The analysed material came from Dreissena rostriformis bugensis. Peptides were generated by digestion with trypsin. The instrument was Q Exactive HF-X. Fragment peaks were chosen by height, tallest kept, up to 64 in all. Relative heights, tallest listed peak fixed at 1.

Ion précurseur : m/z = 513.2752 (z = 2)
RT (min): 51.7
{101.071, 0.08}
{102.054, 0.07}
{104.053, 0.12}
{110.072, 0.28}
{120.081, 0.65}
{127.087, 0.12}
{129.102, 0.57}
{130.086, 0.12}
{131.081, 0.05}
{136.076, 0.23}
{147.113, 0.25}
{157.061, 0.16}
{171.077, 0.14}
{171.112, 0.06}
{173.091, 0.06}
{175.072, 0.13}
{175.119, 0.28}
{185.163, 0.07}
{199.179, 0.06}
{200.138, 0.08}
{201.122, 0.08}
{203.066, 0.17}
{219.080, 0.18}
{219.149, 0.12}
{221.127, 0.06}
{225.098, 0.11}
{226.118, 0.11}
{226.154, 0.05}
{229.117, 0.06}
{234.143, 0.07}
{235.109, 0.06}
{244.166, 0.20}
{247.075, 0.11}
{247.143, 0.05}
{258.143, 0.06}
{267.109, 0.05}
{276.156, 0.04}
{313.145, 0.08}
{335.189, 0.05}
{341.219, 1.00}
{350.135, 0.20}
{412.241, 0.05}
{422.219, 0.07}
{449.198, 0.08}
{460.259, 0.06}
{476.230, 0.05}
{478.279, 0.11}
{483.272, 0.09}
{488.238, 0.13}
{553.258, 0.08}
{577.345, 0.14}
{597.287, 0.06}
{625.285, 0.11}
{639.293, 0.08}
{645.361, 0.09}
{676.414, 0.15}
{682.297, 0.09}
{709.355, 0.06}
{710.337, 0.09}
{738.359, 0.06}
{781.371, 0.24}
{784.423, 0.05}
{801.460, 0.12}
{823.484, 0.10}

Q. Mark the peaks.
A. 110.07 imm H, 120.08 imm F, 129.10 y1-H2O, 130.09 y1-NH3, 147.11 y1, 175.07 a2, 203.07 b2, 219.15 int. FV-CO, 226.15 y2-H2O, 244.17 y2, 247.14 int. FV, 341.22 y3, 350.14 b3, 412.24 y7^2, 478.28 y4, 483.27 int. FVVH, 577.35 y5, 676.41 y6, 823.48 y7

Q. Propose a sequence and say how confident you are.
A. SDFVVHPPK (confidence 99%)

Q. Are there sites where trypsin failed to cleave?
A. None.